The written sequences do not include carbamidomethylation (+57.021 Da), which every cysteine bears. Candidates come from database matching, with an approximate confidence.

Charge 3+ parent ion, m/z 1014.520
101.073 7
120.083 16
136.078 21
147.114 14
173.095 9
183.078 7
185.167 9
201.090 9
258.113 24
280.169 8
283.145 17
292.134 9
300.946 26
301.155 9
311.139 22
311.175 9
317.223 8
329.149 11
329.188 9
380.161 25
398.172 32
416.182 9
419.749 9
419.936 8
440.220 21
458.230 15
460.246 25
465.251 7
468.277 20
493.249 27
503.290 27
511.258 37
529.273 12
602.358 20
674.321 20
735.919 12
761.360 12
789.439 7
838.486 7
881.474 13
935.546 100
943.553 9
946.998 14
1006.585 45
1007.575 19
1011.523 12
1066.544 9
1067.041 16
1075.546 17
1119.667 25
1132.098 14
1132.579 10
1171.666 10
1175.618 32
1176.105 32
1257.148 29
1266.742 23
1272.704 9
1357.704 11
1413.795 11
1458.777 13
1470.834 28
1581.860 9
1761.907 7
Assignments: 147.114 is y1 +K | 317.223 is y3 +AV | 503.290 is y5 +GE | 602.358 is y6 +V | 838.486 is y8 +HV | 419.749 is y8(2+) | 935.546 is y9 +P | 468.277 is y9(2+) | 1006.585 is y10 +A | 1119.667 is y11 +L | 1266.742 is y12 +F | 1413.795 is y13 +F | 1470.834 is y14 +G | 735.919 is y14(2+) | 881.474 is y16(2+) +YQ | 946.998 is y17(2+) +M | 1011.523 is y18(2+) +E | 1075.546 is y19(2+) +Q | 1132.098 is y20(2+) +L | 1175.618 is y21(2+) +S | 1257.148 is y22(2+) +Y | 201.090 is b2 +EA | 258.113 is b3 +G | 329.149 is b4 +A | 416.182 is b5 +S | 529.273 is b6 +L | 1581.860 is y15-17 | 1066.544 is y19-18(2+) | 1067.041 is y19-17(2+) | 183.078 is b2-18 | 311.139 is b4-18 | 398.172 is b5-18 | 511.258 is b6-18 | 674.321 is b7-18 | 761.360 is b8-18 | 173.095 is a2 | 301.155 is a4 | 292.134 is int YQ | 311.175 is int SLQ-18 | 329.188 is int SLQ | 458.230 is int SLQE | 101.073 is immonium Q | 120.083 is immonium F | 136.078 is immonium Y
Candidate: EAGASLYSLQEMYQGFFLAPHVVGEAVK (prob. 0.99)
Bonds covered: 22 of 27
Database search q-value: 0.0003

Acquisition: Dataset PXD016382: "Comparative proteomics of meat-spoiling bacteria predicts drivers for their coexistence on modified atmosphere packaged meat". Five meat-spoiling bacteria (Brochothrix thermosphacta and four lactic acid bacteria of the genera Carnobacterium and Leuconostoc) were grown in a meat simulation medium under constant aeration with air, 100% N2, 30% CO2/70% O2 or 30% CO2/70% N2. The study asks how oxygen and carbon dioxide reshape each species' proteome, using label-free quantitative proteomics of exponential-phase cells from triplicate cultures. The sample: material: bacterial cells; medium: meat simulation medium; time: exponential growth phase. Peptides were generated by digestion with trypsin. Acquisition details: instrument Q Exactive HF-X, fragmentation HCD.